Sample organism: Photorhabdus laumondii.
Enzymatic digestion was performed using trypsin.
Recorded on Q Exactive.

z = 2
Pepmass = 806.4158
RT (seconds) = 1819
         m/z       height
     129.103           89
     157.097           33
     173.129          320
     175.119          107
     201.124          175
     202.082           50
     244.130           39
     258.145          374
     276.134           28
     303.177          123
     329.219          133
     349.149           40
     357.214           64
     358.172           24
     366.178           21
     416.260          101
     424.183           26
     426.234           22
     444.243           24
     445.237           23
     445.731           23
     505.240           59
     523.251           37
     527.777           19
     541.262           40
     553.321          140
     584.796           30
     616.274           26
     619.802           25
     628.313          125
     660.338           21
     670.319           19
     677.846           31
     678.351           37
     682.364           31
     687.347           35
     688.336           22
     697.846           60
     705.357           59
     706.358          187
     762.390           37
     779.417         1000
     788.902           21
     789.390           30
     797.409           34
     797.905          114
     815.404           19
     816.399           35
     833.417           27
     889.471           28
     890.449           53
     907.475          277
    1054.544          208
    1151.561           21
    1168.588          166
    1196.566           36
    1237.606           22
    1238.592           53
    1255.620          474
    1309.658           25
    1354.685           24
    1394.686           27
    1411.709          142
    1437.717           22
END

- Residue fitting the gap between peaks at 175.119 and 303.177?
  Spacing 128.058 -> glutamine (Q), residue mass 128.059.

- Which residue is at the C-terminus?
  Arginine, R.

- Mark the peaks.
  y(1) at 175.119, y(2) at 303.177, y(3) at 416.260, y(4) at 553.321, y(5) at 682.364, y(6) at 779.417, y(7) at 907.475, y(8) at 1054.544, y(8)++ at 527.777, y(9) at 1168.588, y(9)++ at 584.796, y(10) at 1255.620, y(10)++ at 628.313, y(11) at 1354.685, y(11)++ at 677.846, y(12) at 1411.709, y(12)++ at 706.358, b(2) at 201.124, b(3) at 258.145, b(4) at 357.214, b(5) at 444.243, b(7) at 705.357, b(8) at 833.417, b(11) at 1196.566, b(12) at 1309.658, b(13) at 1437.717, y(6)-NH3 at 762.390, y(7)-H2O at 889.471, y(7)-NH3 at 890.449, y(7)-H2O++ at 445.237, y(7)-NH3++ at 445.731, y(9)-NH3 at 1151.561, y(10)-H2O at 1237.606, y(10)-NH3 at 1238.592, y(10)-NH3++ at 619.802, y(12)-NH3 at 1394.686, y(12)-NH3++ at 697.846, b(5)-H2O at 426.234, b(6)-NH3 at 541.262, b(7)-H2O at 687.347, b(7)-NH3 at 688.336, b(8)-H2O at 815.404, a(2) at 173.129, a(4) at 329.219, precursor-H2O++ at 797.409, precursor-NH3++ at 797.905, GV-CO internal at 129.103, GV internal at 157.097, SN internal at 202.082, GVS internal at 244.130, FQ internal at 276.134, SNF internal at 349.149, GVSN internal at 358.172, y(11)++ iso1 at 678.351

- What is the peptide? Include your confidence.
  SIGVSNFQPEHIQR
Probability correct: 99%

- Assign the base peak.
  That's y(6) at m/z 779.417, in other words the last 6 residues (PEHIQR), charge 1+.

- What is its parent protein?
  2,5-didehydrogluconate reductase DkgA (dkgA, A0A6L9JIA6), residues 134 to 147.